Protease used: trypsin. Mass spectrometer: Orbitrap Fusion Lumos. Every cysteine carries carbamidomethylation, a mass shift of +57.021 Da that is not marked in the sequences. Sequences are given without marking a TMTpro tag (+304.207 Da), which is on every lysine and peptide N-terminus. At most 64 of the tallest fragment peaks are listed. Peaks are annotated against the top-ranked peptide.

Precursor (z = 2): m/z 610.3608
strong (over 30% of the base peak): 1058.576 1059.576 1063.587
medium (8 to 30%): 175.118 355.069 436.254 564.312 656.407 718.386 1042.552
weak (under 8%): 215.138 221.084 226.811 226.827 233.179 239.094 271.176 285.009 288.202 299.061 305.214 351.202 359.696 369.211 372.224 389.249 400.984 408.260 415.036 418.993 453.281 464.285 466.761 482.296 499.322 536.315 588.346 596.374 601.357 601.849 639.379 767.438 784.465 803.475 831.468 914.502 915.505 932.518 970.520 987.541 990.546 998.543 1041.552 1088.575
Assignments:
* 175.118 = y1
* 271.176 = y2-NH3
* 288.202 = y2
* 305.214 = tag ion
* 369.211 = internal-PGIT
* 372.224 = y3-NH3
* 389.249 = y3
* 408.260 = a1
* 436.254 = b1
* 482.296 = internal-PGITL
* 536.315 = a2
* 564.312 = b2
* 601.357 = parent-H2O^2
* 601.849 = parent-NH3^2
* 639.379 = y6-NH3
* 656.407 = y6
* 718.386 = b4
* 767.438 = y7-NH3
* 784.465 = y7
* 803.475 = a5
* 831.468 = b5
* 914.502 = b6-H2O
* 932.518 = b6
Proposed sequence: MQPGITLR
Confidence: 99%
Modifications: only the fixed ones
Share of listed intensity explained: 29%
Backbone bonds with an ion: 6 of 7
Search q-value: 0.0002
Neutral mass: 1218.707 Da